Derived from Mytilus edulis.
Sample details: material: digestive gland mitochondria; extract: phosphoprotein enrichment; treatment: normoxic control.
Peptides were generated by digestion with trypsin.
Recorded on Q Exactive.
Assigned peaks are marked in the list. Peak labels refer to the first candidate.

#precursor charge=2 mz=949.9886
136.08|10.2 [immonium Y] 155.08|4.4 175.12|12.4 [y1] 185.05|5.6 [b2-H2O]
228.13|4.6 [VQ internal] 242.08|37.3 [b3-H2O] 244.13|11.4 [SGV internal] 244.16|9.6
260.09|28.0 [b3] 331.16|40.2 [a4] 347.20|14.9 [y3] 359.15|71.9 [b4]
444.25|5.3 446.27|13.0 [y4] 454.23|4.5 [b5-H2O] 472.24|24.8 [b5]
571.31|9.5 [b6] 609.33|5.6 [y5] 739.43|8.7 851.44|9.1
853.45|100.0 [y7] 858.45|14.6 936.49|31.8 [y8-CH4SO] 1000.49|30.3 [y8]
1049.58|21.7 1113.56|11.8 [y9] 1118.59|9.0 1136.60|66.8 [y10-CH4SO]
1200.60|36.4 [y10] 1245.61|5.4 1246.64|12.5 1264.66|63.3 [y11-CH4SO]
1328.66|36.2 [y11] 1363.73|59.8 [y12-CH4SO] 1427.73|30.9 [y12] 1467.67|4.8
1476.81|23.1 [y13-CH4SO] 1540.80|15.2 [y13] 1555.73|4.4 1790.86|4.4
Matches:
#1 DSGVIVQSLM(+15.99)PFYVATR (99%)
Modifications: oxidation on M10
Molecular formula: C85H135N21O26S
Monoisotopic mass: 1897.9608 Da
Precursor mass error: +1.0 ppm
Matched intensity: 88%
Source protein: Hydroxysteroid dehydrogenase-like protein 1,Very-long-chain 3-oxoacyl-CoA reductase,Very-long-chain 3-oxoacyl-CoA reductase-B,Inactive hydroxysteroid dehydrogenase-like protein 1 (MEDL_39692, A0A8S3T7W0)
Position in protein: 276-292
Measured neutral mass: 1897.963 Da